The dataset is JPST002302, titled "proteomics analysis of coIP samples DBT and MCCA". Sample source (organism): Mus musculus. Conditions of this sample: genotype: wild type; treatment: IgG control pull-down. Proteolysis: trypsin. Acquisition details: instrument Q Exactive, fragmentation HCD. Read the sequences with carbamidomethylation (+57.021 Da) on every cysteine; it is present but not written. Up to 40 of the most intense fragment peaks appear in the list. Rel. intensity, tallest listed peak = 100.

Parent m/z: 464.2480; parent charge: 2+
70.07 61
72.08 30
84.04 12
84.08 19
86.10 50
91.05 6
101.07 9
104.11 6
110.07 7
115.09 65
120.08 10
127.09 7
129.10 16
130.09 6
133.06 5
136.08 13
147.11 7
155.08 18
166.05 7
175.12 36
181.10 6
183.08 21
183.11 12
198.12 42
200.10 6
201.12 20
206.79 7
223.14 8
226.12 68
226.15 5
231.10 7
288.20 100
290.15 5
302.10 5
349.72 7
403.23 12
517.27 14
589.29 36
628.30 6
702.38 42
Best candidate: [Delta:H(2)C(2)]-AQLGEDIR (confidence 85%)
Modified residues: an acetaldehyde adduct on the N-terminus
Monoisotopic mass: 926.4821 Da
Error: -0.8 ppm
Bond coverage: 5 of 7
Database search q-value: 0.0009
Source protein: TFG protein (Tfg, Q9Z1A1)
Organism: Mus musculus
Precursor neutral mass: 926.481 Da
Ion assignments:
175.12 → y1
288.20 → y2
403.23 → y3
589.29 → y5
702.38 → y6
226.12 → b2
70.07 → a1
198.12 → a2
302.10 → GED internal
84.04 → immonium E-H2O
86.10 → immonium L/I
101.07 → immonium Q